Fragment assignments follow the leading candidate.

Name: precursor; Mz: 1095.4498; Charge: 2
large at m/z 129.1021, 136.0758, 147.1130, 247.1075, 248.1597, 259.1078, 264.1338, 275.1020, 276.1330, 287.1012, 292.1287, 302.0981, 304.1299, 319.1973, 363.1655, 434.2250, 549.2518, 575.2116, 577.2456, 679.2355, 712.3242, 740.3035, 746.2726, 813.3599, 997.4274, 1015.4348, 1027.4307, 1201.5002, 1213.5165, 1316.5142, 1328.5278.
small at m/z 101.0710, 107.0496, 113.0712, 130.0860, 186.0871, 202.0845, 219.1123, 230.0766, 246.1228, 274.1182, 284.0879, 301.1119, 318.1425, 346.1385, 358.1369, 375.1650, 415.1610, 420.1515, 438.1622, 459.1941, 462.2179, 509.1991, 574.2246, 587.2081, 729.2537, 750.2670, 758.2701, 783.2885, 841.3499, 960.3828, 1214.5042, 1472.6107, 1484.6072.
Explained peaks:
ion	m/z
y1	147.11
y2	248.16
y3	319.20
y4	434.23
y5	549.25
y6	712.32
y7	841.35
y8	1027.43
y11	1328.53
y13	1484.61
b2	292.13
b3	363.17
y1-H2O	129.10
y1-NH3	130.09
b2-H2O	274.12
b2-NH3	275.10
b3-NH3	346.14
b4-H2O	459.19
b5-H2O	574.22
b5-NH3	575.21
b7-NH3	746.27
a1	101.07
a2	264.13
internal-AN	186.09
internal-ND	230.08
internal-DGE-H2O	284.09
internal-AND	301.11
internal-DGE	302.10
immonium Y	136.08
Top hit: QYANDNGVDGEWT(fo)YDDATK
Certainty: 80%
Observed mass: 2188.885 Da

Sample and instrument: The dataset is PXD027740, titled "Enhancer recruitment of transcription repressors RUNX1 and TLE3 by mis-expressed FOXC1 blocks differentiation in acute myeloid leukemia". Organism(s): Homo sapiens. Sample conditions: strain: Fujioka; material: cultured cells, crosslinked nuclear lysate; clinical group: acute myeloid leukemia; treatment: IgG isotype control pull-down; extract: RIME immunoprecipitate. Enzyme: trypsin. Recorded with HCD fragmentation (instrument: Q Exactive).